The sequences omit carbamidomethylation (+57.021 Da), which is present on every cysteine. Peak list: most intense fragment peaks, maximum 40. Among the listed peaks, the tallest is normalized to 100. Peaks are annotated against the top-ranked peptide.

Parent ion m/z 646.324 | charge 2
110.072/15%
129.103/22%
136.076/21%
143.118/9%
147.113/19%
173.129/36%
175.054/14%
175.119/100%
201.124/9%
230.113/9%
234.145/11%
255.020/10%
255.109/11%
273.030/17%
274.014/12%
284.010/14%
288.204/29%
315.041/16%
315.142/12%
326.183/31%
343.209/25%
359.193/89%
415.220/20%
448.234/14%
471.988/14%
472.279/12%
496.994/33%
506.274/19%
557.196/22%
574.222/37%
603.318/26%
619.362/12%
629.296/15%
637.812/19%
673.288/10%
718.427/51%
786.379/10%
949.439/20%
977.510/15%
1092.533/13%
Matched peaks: 175.12 = y1; 718.43 = y6; 574.22 = b5; 326.18 = y3-NH3; 343.21 = y3; 557.20 = b5-NH3; 136.08 = Y immonium; 949.44 = b8; 415.22 = int. SDVI; 637.81 = parent-NH3++; 506.27 = y4; 977.51 = y9; 1092.53 = y10; 315.14 = b2; 619.36 = y5; 786.38 = b7; 673.29 = b6
Best candidate: (carb)-RDGSDVIYPAR (almost certain, 99%)
PTMs: carbamylation on the N-terminus
Elemental formula: C54H86N18O19
Theoretical neutral mass: 1290.6317 Da
Matched intensity: 49%
Species: Homo sapiens

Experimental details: The sample under study is from Homo sapiens. Experimental condition: strain: HEK293T; material: cells; method: Q Exactive, data-dependent MS/MS. For digestion, trypsin was used. Fragment ions were generated by HCD.